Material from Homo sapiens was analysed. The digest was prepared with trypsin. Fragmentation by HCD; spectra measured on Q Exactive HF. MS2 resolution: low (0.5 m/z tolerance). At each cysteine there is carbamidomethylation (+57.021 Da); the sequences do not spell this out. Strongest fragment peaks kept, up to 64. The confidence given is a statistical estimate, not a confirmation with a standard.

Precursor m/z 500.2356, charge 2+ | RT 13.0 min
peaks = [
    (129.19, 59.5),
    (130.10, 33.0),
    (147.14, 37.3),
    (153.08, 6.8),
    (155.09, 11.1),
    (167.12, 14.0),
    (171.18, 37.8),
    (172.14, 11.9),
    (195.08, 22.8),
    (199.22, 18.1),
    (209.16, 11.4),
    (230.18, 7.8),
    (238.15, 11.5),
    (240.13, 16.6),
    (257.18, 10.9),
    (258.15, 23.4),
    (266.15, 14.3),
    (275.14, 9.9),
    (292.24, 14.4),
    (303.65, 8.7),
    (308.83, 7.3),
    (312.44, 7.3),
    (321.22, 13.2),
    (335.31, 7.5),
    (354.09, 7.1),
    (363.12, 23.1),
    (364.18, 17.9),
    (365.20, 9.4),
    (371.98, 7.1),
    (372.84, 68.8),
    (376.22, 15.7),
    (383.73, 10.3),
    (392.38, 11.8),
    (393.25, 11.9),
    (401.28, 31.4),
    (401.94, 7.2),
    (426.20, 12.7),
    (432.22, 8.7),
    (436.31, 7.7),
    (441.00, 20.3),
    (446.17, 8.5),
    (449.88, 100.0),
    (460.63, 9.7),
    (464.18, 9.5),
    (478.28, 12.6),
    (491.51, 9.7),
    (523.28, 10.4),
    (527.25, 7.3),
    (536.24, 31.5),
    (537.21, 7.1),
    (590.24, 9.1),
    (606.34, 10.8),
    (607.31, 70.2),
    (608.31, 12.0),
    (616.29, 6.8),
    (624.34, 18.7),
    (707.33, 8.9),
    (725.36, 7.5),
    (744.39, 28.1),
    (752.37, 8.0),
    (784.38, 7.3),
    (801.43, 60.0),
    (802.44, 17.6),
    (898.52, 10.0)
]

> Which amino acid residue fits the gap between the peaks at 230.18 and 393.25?
Difference 163.07, in line with tyrosine (Y) (residue mass 163.06).

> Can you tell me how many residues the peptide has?
Length: 8 residues.

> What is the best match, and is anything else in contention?
1. QTYGSCRK - 99%

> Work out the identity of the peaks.
y5 607.31; y1-H2O 129.19; y1 147.14; b3-NH3 376.22; y5 M+1 608.31; b3 393.25; prec-H2O++ 491.51; y5-NH3 590.24; b4-H2O 432.22; y3-NH3 446.17; y6-H2O 752.37; b2 230.18; y7++ 436.31

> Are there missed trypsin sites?
Missed cleavage count: 1; located after R7.

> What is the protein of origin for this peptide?
Serine beta-lactamase-like protein LACTB, mitochondrial (LACTB, P83111), residues 471 to 478.

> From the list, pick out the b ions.
b2 and b3.